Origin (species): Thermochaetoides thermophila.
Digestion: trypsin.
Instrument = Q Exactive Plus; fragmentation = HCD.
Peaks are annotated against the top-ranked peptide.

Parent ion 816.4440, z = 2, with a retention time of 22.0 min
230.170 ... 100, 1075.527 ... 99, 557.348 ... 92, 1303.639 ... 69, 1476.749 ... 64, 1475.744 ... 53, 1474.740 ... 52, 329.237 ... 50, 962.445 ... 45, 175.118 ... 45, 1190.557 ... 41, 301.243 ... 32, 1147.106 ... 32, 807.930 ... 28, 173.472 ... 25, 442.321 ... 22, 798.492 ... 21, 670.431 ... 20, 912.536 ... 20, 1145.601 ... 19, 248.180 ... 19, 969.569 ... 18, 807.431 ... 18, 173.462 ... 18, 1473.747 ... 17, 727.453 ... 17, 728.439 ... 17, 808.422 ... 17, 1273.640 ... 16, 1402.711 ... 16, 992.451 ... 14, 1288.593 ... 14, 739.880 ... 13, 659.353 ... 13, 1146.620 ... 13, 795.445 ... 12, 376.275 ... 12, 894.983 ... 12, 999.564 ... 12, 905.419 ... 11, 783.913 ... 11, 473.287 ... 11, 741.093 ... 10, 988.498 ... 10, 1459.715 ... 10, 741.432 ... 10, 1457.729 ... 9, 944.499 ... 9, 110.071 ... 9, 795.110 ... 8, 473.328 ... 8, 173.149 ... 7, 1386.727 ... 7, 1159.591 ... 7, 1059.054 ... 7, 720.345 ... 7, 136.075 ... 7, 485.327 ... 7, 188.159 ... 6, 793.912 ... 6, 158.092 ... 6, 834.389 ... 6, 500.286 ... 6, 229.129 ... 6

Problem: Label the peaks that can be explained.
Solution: 175.118 y1, 473.287 y4, 720.345 y6, 834.389 y7, 905.419 y8, 962.445 y9, 1075.527 y10, 1190.557 y11, 1303.639 y12, 329.237 b1, 442.321 b2, 557.348 b3, 670.431 b4, 727.453 b5, 798.492 b6, 912.536 b7, 999.564 b8, 1159.591 b9, 1273.640 b10, 1386.727 b11, 158.092 y1-NH3, 229.129 y2-NH3, 301.243 a1, 807.431 precursor-H2O^2, 807.930 precursor-NH3^2, 230.170 intact tag

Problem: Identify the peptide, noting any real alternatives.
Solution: (+229.16)-VLDLGANSC(+57.02)NIAR - highly likely, 90%

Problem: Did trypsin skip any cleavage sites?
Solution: Missed sites: 0.

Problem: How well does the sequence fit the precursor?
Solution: Theory gives m/z 816.4405; the error is then +4.3 ppm.

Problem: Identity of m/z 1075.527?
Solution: Ion y10 is the peak at m/z 1075.527: the last 10 residues (LGANSCNIAR), charge 1+.